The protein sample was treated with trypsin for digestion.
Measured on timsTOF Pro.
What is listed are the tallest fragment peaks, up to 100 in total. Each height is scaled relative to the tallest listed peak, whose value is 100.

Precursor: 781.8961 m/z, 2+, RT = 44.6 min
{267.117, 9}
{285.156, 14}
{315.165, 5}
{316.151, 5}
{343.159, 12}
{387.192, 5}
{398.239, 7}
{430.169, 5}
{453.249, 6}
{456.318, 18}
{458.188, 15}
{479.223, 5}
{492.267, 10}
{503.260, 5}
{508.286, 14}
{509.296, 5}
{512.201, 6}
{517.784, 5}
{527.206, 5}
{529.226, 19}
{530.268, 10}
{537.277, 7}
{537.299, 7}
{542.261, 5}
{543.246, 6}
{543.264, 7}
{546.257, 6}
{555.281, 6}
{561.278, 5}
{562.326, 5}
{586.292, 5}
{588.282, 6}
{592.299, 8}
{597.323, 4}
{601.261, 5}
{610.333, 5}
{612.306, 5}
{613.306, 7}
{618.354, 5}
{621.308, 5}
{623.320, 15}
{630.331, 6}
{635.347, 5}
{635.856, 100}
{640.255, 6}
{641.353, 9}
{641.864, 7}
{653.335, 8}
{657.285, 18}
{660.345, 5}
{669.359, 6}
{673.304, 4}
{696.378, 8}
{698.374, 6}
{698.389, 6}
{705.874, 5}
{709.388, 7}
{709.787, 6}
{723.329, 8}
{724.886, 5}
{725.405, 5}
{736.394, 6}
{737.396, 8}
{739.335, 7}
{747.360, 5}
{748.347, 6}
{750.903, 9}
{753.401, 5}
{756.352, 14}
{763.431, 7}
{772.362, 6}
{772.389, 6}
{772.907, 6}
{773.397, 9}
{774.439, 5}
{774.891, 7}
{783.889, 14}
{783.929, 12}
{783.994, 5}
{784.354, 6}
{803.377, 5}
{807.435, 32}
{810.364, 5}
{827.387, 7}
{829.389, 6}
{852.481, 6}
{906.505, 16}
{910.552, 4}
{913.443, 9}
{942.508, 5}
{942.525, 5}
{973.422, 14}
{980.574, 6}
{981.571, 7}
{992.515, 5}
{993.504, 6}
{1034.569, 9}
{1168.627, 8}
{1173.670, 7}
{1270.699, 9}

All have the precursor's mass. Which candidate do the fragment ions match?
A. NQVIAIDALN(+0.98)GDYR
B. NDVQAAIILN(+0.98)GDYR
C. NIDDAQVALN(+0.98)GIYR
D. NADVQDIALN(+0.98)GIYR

C

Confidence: very high, 99%
Annotation: 315.17: a3 | 343.16: b3 | 458.19: b4 | 508.29: y4 | 512.20: b5-17 | 517.78: y9^2+ | 529.23: b5 | 623.32: y5 | 640.26: b6-17 | 657.29: b6 | 736.39: y6 | 739.34: b7-17 | 756.35: b7 | 807.44: y7 | 810.36: b8-17 | 827.39: b8 | 906.51: y8 | 1034.57: y9